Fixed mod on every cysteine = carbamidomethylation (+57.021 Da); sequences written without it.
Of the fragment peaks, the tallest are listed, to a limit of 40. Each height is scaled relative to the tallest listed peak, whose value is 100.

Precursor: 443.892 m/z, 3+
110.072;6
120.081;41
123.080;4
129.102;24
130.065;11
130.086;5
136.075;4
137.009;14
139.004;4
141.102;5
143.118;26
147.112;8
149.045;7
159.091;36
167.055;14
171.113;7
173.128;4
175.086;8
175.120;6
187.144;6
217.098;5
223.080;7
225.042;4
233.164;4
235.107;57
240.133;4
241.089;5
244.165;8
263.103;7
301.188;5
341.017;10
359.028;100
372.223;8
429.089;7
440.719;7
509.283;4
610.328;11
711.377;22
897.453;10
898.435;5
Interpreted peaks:
imm(H)	110.07
imm(F)	120.08
y1-H2O	129.10
y1-NH3	130.09
int. GL-CO	143.12
y1	147.11
imm(W)	159.09
int. GL	171.11
a2	235.11
y2	244.17
b2	263.10
y3	301.19
y4	372.22
y8-NH3++	440.72
y5	509.28
y6	610.33
y7	711.38
y8	897.45
Sequence: DFGLWTTHAGPK (confident, 99%)
Explained intensity: 55%
Neutral mass: 1328.654 Da

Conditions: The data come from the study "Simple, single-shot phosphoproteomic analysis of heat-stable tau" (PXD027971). Organisms in this study: Macaca mulatta and Rattus norvegicus. Experimental condition: material: dorsolateral prefrontal cortex; time: 19.5 years of age; age group: aged, low tau phosphorylation; extract: heat-stable fraction, total lysate (unenriched). Protease for the digest: trypsin. Mass spectrometer used: Q Exactive.